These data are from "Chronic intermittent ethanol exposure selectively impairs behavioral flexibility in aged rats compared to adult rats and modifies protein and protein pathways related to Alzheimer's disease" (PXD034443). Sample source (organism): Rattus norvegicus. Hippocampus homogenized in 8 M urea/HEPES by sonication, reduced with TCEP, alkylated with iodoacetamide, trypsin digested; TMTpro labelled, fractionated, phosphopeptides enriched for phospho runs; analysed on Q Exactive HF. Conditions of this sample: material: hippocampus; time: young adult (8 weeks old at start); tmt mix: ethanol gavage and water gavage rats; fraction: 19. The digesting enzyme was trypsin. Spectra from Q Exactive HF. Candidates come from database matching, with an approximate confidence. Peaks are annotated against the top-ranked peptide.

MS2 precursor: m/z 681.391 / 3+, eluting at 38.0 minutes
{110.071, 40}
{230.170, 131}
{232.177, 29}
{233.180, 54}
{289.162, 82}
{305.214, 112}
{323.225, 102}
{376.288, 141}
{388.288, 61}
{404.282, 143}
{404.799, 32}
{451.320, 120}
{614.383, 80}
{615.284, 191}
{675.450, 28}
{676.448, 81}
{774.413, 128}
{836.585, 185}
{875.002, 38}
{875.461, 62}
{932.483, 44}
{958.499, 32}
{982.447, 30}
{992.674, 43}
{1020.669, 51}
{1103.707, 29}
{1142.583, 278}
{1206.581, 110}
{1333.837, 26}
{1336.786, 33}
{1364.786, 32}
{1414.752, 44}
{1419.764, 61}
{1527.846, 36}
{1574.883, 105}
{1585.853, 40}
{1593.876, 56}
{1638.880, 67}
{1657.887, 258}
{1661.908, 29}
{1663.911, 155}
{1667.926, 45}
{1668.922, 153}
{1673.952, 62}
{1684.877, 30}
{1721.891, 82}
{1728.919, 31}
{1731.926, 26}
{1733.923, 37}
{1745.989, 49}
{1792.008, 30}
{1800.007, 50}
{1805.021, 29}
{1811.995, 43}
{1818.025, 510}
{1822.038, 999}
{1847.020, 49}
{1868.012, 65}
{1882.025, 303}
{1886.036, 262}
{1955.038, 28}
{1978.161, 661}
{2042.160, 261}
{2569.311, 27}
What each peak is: 451.320 (y1+) | 614.383 (y2+) | 774.413 (y3+) | 875.461 (y4+) | 1206.581 (y7+) | 1638.880 (y8+) | 404.282 (b1+) | 836.585 (b2+) | 1020.669 (b4+) | 958.499 (y5-CH4SO+) | 1142.583 (y7-CH4SO+) | 1574.883 (y8-CH4SO+) | 1103.707 (b5-CH4SO+) | 1364.786 (b7-CH4SO+) | 1527.846 (b8-CH4SO+) | 376.288 (a1+) | 992.674 (a4+) | 2042.160 (p+) | 305.214 (cleaved tag)
Rank 1: [TMTpro]-VK[TMTpro]PSM[Oxidation]TC[Carbamidomethyl]YK[TMTpro] (0.99)
Modified residues: a TMTpro tag on the N-terminus, a TMTpro tag on K2, oxidation on M5, carbamidomethylation on C7 and a TMTpro tag on K9
Elemental formula: C72[13C]21H155N15[15N]6O24S2
Calculated mass: 2041.1522 Da
Matched intensity: 28%
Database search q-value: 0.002
Source protein: Methylmalonate-semialdehyde/malonate-semialdehyde dehydrogenase [acylating], mitochondrial (Aldh6a1, Q02253)